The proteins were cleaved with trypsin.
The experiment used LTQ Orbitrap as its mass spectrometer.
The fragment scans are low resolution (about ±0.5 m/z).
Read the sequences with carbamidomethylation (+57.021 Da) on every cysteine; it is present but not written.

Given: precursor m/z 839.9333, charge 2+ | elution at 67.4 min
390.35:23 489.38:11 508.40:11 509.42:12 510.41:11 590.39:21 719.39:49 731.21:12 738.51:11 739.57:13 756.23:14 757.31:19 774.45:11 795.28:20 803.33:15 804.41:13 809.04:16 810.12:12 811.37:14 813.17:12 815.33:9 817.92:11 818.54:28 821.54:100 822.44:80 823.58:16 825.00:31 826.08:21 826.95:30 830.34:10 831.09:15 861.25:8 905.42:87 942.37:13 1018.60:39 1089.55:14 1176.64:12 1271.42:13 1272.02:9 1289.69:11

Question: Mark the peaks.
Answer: 390.35 is y(3) | 489.38 is y(4) | 590.39 is y(5) or b(6) | 719.39 is y(6) | 757.31 is b(8)-NH3 | 774.45 is b(8) | 818.54 is y(7) | 831.09 is prec-H2O++ | 905.42 is y(8) | 1018.60 is y(9) | 1089.55 is y(10) or b(11) | 1176.64 is y(11) | 1289.69 is b(13)

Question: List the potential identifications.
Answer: VTTNSSAISVETVTNR
Posterior probability: 99%

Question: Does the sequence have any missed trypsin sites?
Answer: The peptide contains none.

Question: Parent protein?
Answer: Membrane-anchored lipid-binding protein LAM6 (LAM6, Q08001), residues 230 to 245.

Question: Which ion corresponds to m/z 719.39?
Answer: The peak at m/z 719.39 is assigned to y(6), which represents the last 6 residues (ETVTNR), charge 1+.